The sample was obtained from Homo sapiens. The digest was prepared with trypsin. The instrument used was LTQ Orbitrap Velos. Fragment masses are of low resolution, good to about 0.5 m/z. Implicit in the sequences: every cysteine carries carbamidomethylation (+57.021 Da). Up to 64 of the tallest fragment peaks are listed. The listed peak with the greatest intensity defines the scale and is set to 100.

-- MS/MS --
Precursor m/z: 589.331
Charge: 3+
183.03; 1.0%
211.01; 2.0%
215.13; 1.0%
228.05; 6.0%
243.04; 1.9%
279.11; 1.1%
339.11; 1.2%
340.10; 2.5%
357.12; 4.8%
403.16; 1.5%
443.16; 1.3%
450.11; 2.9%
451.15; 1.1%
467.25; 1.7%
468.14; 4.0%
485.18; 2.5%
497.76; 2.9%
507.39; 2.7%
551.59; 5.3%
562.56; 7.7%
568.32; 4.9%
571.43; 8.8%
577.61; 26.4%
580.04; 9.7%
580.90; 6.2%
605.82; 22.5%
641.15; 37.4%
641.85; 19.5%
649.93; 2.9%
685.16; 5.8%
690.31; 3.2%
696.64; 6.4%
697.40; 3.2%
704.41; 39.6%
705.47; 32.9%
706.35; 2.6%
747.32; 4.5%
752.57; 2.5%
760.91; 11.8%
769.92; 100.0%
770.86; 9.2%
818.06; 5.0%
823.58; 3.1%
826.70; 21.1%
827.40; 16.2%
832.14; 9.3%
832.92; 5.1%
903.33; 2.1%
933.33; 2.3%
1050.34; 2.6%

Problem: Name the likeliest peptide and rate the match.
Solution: LNEQASEEILK(+4)VEQK(+4)
Chance of being right: 0.99

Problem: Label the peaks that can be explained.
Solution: {"b2-NH3": 211.01, "b2": 228.05, "b3-NH3": 340.10, "b3": 357.12, "b4-NH3": 468.14, "b4": 485.18, "y8++": 497.76, "y4": 507.39, "y9++": 562.56, "y10++": 605.82, "y11++": 641.15, "y6": 752.57, "y13-H2O++": 760.91, "y13++": 769.92, "y14-H2O++": 818.06, "y14++": 826.70}

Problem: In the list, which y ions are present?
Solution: y4, y6, y8, y9, y10, y11, y13 and y14.